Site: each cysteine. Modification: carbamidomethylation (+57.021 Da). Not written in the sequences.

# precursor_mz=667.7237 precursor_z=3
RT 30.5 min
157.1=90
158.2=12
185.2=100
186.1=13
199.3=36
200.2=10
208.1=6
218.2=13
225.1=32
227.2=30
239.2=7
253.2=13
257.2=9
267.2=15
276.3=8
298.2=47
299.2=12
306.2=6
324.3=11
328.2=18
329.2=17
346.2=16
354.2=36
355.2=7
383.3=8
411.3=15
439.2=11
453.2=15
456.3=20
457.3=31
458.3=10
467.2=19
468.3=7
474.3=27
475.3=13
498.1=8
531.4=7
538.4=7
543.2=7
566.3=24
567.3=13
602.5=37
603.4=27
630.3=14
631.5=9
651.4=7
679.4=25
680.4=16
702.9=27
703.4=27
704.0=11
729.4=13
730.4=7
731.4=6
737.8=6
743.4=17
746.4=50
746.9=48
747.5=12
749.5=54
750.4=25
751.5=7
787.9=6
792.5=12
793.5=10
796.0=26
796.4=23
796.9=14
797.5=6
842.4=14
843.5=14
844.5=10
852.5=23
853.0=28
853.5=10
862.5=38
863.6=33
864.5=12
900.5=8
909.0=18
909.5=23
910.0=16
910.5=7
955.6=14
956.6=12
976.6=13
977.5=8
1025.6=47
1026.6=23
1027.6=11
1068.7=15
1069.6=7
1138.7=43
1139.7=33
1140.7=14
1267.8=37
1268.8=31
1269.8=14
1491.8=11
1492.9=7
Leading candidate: ALLLVSHELYLFKQQAK (confident)
Modified residues: none | Formula: C95H153N23O24 | Monoisotopic mass: 2000.1459 Da | Precursor error: +1.7 ppm | Bonds covered: 14 of 16 | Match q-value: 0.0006 | Protein match: Small ribosomal subunit protein uS2c (rps2, A0A218N8X3) | Organism: Chlamydomonas reinhardtii | Order not fixed by the main ion series: A1-L2, A16-K17
Peak labels:
218.2  y2
346.2  y3
474.3  y4
602.5  y5
749.5  y6
862.5  y7
1025.6  y8
1138.7  y9
1267.8  y10
702.9  y11++
1491.8  y12
746.4  y12++
498.1  y12+++
796.0  y13++
852.5  y14++
909.0  y15++
185.2  b2
298.2  b3
411.3  b4
976.6  b9
328.2  y3-H2O
456.3  y4-H2O
457.3  y4-NH3
157.1  a2
383.3  a4
458.3  y4-NH3 iso1
750.4  y6 iso1
977.5  b9 iso1
1026.6  y8 iso1
1268.8  y10 iso1
1492.9  y12 iso1

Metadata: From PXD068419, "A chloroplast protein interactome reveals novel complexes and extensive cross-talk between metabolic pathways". Origin (species): Chlamydomonas reinhardtii. The sample: material: cells; genotype: expressing Venus-3xFLAG-tagged chloroplast protein; treatment: anti-FLAG affinity purification; medium: TP medium, air bubbling, 150 umol photons m-2 s-1 light; extract: FLAG pull-down eluate, in-gel tryptic digest. Enzyme: trypsin. The peptides were measured on Orbitrap Fusion Lumos. Fragment masses are of low resolution, good to about 0.5 m/z.